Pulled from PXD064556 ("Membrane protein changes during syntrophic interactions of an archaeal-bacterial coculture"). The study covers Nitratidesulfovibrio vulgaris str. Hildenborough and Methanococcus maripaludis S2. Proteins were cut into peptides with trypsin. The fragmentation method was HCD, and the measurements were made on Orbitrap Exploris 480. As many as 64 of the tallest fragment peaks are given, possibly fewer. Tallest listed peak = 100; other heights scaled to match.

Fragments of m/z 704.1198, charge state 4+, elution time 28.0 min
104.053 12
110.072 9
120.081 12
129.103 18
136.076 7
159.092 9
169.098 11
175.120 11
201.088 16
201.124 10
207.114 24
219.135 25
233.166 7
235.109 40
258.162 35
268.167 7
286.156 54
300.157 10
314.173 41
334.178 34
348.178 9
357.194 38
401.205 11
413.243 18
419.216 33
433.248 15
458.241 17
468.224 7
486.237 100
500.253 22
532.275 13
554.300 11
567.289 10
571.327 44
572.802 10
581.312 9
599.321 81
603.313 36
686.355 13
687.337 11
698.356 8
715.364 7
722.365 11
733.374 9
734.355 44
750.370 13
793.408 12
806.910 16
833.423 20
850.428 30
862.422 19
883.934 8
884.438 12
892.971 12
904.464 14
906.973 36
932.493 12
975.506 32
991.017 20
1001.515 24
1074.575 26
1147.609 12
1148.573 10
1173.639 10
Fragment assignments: 734.36 = y6; 314.17 = internal-AEL; 906.97 = b18 2+; 603.31 = y5; 419.22 = b8 2+; 850.43 = b17 2+; 1001.52 = y9; 991.02 = b20 2+; 833.42 = y7; 904.46 = y8; 532.28 = y4; 793.41 = b15 2+; 104.05 = imm M; 932.49 = b9-H2O; 722.37 = b13 2+; 175.12 = y1; 567.29 = b17 3+; 201.12 = b2; 110.07 = imm H; 268.17 = internal-GIP
Peptide candidates:
- LSPAGHHHIQDLHAAGGIPAVMAELDR (prob. 0.90)
PTMs: none
Elemental formula: C122H193N39O36S
Bond coverage: 12 of 26
Protein match: Dihydroxy-acid dehydratase (ilvD, Q725Q1)
Location: 303-329
Precursor neutral mass: 2812.450 Da
Likely interfering peptide: SFVVIEKTENLE [z=2] - 235.11 = b2; 334.18 = b3; 433.25 = b4; 733.37 = y6; 862.42 = y7; 975.51 = y8; 1074.58 = y9; 1147.61 = b10; 1173.64 = y10